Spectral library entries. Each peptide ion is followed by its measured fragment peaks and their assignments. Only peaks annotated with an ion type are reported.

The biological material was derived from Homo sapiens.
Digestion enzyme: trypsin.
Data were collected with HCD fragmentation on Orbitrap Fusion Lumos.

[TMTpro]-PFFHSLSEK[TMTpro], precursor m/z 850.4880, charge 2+
305.214(0.49) [whole tag]
451.320(0.51) [y1]
521.341(0.32) [a2]
549.336(0.66) [b2]
580.363(0.21) [y2]
667.395(0.62) [y3]
668.409(0.39) [a3]
696.404(0.82) [b3]
780.479(0.43) [y4]
805.468(0.35) [a4]
833.463(0.81) [b4]
841.482(0.36) [precursor-H2O++]
867.511(1.00) [y5]
892.498(0.13) [a5]
902.483(0.13) [b5-H2O]
920.495(0.53) [b5]
986.559(0.13) [y6-H2O]
1004.569(0.94) [y6]
1015.568(0.20) [b6-H2O]
1033.578(0.47) [b6]
1102.602(0.13) [b7-H2O]
1120.611(0.23) [b7]
1151.637(0.38) [y7]
1231.643(0.12) [b8-H2O]
1249.654(0.31) [b8]
1298.707(0.15) [y8]
Match confidence: high, 99%

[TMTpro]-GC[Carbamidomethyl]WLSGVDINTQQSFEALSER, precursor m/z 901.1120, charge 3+
120.081(0.13) [Imm-F]
159.092(0.36) [Imm-W]
175.119(0.46) [y1]
272.124(0.14) [internal GVD]
305.214(0.21) [whole tag]
359.156(0.43) [internal SGVD]
391.193(1.00) [y3]
504.277(0.28) [y4]
522.267(0.58) [b2]
575.315(0.50) [y5]
680.351(0.30) [a3]
704.357(0.37) [y6]
708.346(0.98) [b3]
821.430(0.95) [b4]
851.424(0.33) [y7]
908.461(0.45) [b5]
938.457(0.93) [y8]
965.483(0.79) [b6]
1049.489(0.26) [y9-NH3]
1064.552(0.32) [b7]
1066.519(0.50) [y9]
1177.549(0.14) [y10-NH3]
1179.576(0.92) [b8]
1194.572(0.27) [y10]
1292.666(0.15) [b9]
1295.621(0.52) [y11]
1296.624(0.54) [y11 iso1]
1391.654(0.21) [y12-H2O]
1392.650(0.37) [y12-NH3]
1406.707(0.15) [b10]
1407.702(0.24) [b10 iso1]
1409.665(0.50) [y12]
1410.666(0.70) [y12 iso1]
1522.748(0.20) [y13]
Match confidence: high, 99%

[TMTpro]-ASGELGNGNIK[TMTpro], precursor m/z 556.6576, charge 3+
172.071(0.08) [internal GN]
229.093(0.02) [internal GNG]
285.155(0.02) [internal LGN]
305.214(0.08) [whole tag]
376.252(0.11) [b1]
451.320(1.00) [y1]
463.283(0.08) [b2]
520.305(0.12) [b3]
564.404(0.24) [y2]
621.353(0.11) [a4]
631.338(0.02) [b4-H2O]
649.348(0.85) [b4]
661.421(0.04) [y3-NH3]
678.447(0.07) [y3]
718.442(0.07) [y4-NH3]
734.436(0.03) [a5]
735.469(0.07) [y4]
744.422(0.05) [b5-H2O]
762.432(0.25) [b5]
801.442(0.05) [b6-H2O]
819.453(0.20) [b6]
889.506(0.05) [y6-NH3]
933.496(0.04) [b7]
990.518(0.04) [b8]
1087.534(0.06) [b9-NH3]
1104.560(0.06) [b9]
Match confidence: high, 99%

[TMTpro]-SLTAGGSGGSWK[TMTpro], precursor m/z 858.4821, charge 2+
305.214(0.54) [whole tag]
392.246(0.85) [b1]
451.320(0.99) [y1]
477.337(0.12) [a2]
487.319(0.16) [b2-H2O]
505.331(0.72) [b2]
588.365(0.10) [b3-H2O]
606.378(0.84) [b3]
637.399(0.58) [y2]
649.421(0.18) [a4]
677.415(0.66) [b4]
724.432(0.27) [y3]
734.437(0.30) [b5]
781.453(0.31) [y4]
791.459(0.31) [b6]
838.475(0.51) [y5]
849.477(0.57) [precursor-H2O++]
850.491(0.11) [a7]
878.490(0.36) [b7]
925.504(0.49) [y6]
935.513(0.14) [b8]
982.527(0.35) [y7]
992.532(0.36) [b9]
1039.548(1.00) [y8]
1061.555(0.13) [b10-H2O]
1079.564(0.59) [b10]
1110.585(0.85) [y9]
1211.631(0.89) [y10]
1237.651(0.26) [a11]
1247.639(0.17) [b11-H2O]
1265.645(0.41) [b11]
1324.716(0.29) [y11]
Match confidence: high, 99%